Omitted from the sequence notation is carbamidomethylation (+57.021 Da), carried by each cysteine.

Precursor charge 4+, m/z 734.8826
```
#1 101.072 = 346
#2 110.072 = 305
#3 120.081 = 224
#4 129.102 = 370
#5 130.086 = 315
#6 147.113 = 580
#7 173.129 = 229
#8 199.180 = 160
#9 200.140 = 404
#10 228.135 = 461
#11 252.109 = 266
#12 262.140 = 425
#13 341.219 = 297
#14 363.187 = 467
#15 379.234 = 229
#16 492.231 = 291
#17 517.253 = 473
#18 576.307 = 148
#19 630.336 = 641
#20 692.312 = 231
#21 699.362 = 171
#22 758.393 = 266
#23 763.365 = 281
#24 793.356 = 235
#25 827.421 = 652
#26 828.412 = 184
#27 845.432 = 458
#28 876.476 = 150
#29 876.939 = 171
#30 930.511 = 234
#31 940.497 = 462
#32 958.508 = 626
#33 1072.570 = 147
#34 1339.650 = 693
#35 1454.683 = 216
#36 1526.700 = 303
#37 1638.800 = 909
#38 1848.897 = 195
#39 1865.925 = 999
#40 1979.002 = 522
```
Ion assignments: {"147.113": "y1", "262.140": "y2", "363.187": "y3", "492.231": "y4", "692.312": "y6", "793.356": "y7", "1339.650": "y11", "1454.683": "y12", "763.365": "y13++", "1638.800": "y14", "1865.925": "y16", "1979.002": "y17", "252.109": "b3", "517.253": "b6", "630.336": "b7", "758.393": "b8", "845.432": "b9", "958.508": "b10", "129.102": "y1-H2O", "130.086": "y1-NH3", "1848.897": "y16-NH3", "827.421": "b9-H2O", "940.497": "b10-H2O", "930.511": "a10", "200.140": "internal IN-CO", "228.135": "internal IN", "341.219": "internal LIN", "379.234": "internal PPAI", "101.072": "imm(Q)", "110.072": "imm(H)"}
Top hit: GGHPPAIQSLINLLADNRYLTAEETDK
Conf.: near certain
Alternatives: none
Theoretical neutral mass: 2935.5039 Da
Bond coverage: 17 of 26
Protein: Nuclear receptor coactivator 5 (Ncoa5, A0A8I6AHM9)
Neutral mass: 2935.501 Da
Stretches of unproven order: G1-H3, P4-A6, N12-L13, N17-L20, A22-E23

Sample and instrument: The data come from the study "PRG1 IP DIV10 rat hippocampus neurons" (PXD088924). Organism: Rattus norvegicus. The sample: material: primary hippocampal neurons, immunoprecipitate; time: 10 days in vitro. Digested with trypsin. The spectra were recorded on Q Exactive HF-X. Peaks come from MaxQuant's processed lists, in which most multiply charged fragments are given as 1+.